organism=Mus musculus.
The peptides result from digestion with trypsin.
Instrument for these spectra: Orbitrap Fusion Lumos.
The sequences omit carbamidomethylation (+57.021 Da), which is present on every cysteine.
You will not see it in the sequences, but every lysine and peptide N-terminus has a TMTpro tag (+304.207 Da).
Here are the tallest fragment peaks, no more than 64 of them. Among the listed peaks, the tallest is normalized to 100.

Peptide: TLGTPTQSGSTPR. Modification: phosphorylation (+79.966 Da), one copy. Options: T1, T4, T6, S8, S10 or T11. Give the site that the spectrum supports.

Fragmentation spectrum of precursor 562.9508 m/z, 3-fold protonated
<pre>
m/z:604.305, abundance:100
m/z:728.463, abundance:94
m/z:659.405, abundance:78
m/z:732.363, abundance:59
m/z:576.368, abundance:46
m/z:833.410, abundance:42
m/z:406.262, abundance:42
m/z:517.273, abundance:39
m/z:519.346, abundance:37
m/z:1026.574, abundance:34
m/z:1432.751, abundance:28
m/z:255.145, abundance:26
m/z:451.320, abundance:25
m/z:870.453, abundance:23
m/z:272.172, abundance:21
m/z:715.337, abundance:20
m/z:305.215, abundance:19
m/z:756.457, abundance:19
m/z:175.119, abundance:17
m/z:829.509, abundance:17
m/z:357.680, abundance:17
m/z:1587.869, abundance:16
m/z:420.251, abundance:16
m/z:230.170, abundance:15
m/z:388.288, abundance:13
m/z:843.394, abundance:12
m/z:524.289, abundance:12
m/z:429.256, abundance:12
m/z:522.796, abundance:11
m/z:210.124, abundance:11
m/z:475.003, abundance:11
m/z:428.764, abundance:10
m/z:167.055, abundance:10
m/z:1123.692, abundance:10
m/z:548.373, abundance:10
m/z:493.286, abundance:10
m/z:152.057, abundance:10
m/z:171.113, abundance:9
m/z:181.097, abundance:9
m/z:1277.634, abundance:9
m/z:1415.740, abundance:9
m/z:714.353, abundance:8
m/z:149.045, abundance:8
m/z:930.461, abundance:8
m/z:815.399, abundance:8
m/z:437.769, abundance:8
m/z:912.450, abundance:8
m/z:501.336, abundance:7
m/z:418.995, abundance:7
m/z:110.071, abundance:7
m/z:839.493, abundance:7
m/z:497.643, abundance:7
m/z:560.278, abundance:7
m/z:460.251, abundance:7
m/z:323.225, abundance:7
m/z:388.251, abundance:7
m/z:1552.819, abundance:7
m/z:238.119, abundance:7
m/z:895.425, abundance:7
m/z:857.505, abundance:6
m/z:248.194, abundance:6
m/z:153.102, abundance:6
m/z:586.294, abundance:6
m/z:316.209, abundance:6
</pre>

The modification lies on T4, hence TLGT[Phospho]PTQSGSTPR. Fits T4, not T6: y8 at 833.410 and y9 at 930.461. There is a fit between b1 at 406.262, b2 at 519.346 and b3 at 576.368 and T4, and none between b1 at 406.262, b2 at 519.346 and b3 at 576.368 and T1. The ions y6 at 604.305, y7 at 732.363 and y8 at 833.410 fit T4 and not S8.

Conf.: 99%
What each peak is:
171.11 → int LG
175.12 → y1
255.15 → y2-17
272.17 → y2
305.22 → cleaved tag
357.68 → y7-18(2+)
406.26 → b1
460.25 → y4
501.34 → b2-18
517.27 → y5
519.35 → b2
548.37 → a3
576.37 → b3
586.29 → y6-18
604.31 → y6
659.41 → b4-98
714.35 → y7-18
715.34 → y7-17
732.36 → y7
756.46 → b5-98
815.40 → y8-18
833.41 → y8
857.51 → b6-98
912.45 → y9-18
930.46 → y9